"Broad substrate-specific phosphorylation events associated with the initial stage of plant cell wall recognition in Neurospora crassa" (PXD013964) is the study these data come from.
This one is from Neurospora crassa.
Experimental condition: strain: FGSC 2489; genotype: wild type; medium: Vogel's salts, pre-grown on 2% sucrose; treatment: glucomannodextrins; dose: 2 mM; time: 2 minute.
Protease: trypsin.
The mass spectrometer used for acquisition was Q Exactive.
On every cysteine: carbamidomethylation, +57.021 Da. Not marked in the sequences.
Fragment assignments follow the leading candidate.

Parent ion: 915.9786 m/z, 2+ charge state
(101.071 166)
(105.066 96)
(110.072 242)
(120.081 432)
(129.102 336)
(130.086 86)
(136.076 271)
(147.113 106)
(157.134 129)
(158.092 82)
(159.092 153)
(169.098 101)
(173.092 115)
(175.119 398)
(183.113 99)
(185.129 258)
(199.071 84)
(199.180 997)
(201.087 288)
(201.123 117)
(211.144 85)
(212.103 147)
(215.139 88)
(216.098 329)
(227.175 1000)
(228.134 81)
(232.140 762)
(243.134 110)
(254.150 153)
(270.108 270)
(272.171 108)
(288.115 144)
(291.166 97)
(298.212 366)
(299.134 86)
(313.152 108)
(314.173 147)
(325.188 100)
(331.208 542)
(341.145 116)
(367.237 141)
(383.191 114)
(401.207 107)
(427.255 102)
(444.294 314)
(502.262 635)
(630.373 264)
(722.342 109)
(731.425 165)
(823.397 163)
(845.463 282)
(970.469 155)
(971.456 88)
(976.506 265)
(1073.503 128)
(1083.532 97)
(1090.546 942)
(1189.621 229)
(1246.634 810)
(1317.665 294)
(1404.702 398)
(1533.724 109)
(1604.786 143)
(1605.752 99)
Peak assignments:
175.119 → y1 +R
232.140 → y2 +G
331.208 → y3 +V
444.294 → y4 +I
630.373 → y5 +W
731.425 → y6 +T
845.463 → y7 +N
976.506 → y8 +M
1090.546 → y9 +N
1189.621 → y10 +V
1246.634 → y11 +G
1317.665 → y12 +A
1404.702 → y13 +S
1604.786 → y15 +AE
227.175 → b2 +IL
298.212 → b3 +A
427.255 → b4 +E
158.092 → y1-17
199.180 → a2
157.134 → int LA-28
173.092 → int AE-28
185.129 → int LA
201.087 → int AE
216.098 → int NT
228.134 → int AGV
314.173 → int LAE
159.092 → W immonium
Likeliest peptide: ILAESAGVNMNTWIVGR
Assignment confidence: secure, 99%
Close rivals: none in contention
Molecular formula: C80H131N23O24S
Monoisotopic mass: 1829.9458 Da
Matched intensity: 63%
Cleavages seen: 15 of 16
Source protein: Large ribosomal subunit protein mL46 (mrpl17, Q7S1Z3)
Position in protein: 275-291
Taxon: Neurospora crassa